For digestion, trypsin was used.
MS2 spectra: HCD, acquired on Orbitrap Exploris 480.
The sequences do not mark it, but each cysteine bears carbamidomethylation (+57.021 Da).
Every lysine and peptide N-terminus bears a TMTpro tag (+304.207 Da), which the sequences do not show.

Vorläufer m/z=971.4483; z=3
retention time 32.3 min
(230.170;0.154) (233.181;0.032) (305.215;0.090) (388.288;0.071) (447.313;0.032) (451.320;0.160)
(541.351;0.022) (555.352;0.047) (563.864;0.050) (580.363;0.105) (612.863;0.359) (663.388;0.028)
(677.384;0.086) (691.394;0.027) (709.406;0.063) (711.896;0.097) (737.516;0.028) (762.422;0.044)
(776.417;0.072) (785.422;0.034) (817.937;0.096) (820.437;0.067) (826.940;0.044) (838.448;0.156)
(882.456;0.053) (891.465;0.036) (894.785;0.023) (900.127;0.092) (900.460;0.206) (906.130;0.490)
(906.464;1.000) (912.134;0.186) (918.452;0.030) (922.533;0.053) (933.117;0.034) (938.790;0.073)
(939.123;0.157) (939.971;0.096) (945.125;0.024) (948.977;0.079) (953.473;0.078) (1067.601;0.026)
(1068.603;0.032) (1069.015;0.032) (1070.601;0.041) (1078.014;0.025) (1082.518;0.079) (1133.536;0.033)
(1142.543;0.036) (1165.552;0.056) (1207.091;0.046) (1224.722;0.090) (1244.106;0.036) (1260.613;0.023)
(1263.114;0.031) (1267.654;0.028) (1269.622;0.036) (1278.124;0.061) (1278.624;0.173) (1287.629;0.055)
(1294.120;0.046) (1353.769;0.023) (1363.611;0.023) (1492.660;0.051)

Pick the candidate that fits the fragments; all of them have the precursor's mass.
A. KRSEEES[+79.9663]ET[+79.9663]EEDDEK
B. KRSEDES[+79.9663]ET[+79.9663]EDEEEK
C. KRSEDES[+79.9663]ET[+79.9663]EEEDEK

Option B. The matched b and y ions number 5 for A, 13 for B and 11 for C.

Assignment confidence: confident
Ion assignments: 305.215 -> cleaved tag | 447.313 -> b2^2 | 451.320 -> y1 | 555.352 -> b4^2 | 580.363 -> y2 | 612.863 -> b5^2 | 677.384 -> b6^2 | 691.394 -> y3-H2O | 709.406 -> y3 | 711.896 -> b7-H3PO4^2 | 737.516 -> b1 | 776.417 -> b8-H3PO4^2 | 820.437 -> y4-H2O | 838.448 -> y4 | 938.790 -> p-H3PO4^3 | 939.123 -> p-H3PO4^3 13C | 953.473 -> y5 | 1082.518 -> y6 | 1165.552 -> y7-H3PO4 | 1224.722 -> b5 | 1353.769 -> b6